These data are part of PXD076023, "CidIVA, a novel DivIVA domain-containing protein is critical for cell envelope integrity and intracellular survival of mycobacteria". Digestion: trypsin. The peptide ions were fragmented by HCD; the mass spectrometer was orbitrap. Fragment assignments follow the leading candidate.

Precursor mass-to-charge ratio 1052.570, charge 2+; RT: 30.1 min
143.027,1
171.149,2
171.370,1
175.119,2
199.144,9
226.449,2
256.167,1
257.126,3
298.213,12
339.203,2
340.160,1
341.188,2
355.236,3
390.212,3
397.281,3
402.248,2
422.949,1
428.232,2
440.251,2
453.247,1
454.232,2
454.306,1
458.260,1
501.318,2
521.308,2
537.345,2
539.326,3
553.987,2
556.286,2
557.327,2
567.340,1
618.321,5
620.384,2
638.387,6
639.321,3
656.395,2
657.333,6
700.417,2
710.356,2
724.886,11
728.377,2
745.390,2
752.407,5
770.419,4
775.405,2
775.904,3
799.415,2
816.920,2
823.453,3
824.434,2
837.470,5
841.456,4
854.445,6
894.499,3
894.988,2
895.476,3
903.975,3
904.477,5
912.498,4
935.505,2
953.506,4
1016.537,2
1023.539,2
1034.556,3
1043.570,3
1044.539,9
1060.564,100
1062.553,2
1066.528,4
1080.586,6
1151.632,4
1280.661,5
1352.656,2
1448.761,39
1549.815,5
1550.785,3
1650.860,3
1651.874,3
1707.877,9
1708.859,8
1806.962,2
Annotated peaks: y1 (175.119), y3 (402.248), y4 (501.318), y6 (700.417), y7 (837.470), y10 (1080.586), y11 (1151.632), y12 (1280.661), y14 (1448.761), y14++ (724.886), y15 (1549.815), y15++ (775.405), y16 (1650.860), y17 (1707.877), y17++ (854.445), y18 (1806.962), y18++ (903.975), y19++ (953.506), b2 (199.144), b3 (298.213), b4 (397.281), b5 (454.306), b7 (656.395), y16-H2O++ (816.920), y18-H2O++ (894.988), y18-NH3++ (895.476), b6-H2O (537.345), b7-H2O (638.387), b10-H2O (935.505), a2 (171.149), precursor-H2O++ (1043.570), internal VVG (256.167), internal VVVG (355.236), y15++ isotope (775.904), y18++ isotope (904.477), y16 isotope (1651.874)
Top hit: VVVVGTTPAEAGSVHAQVVQR
Assignment confidence: 0.90
Modifications: none | Calculated mass: 2103.1437 Da | Share of listed intensity explained: 44% | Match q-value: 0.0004 | Precursor neutral mass: 2103.125 Da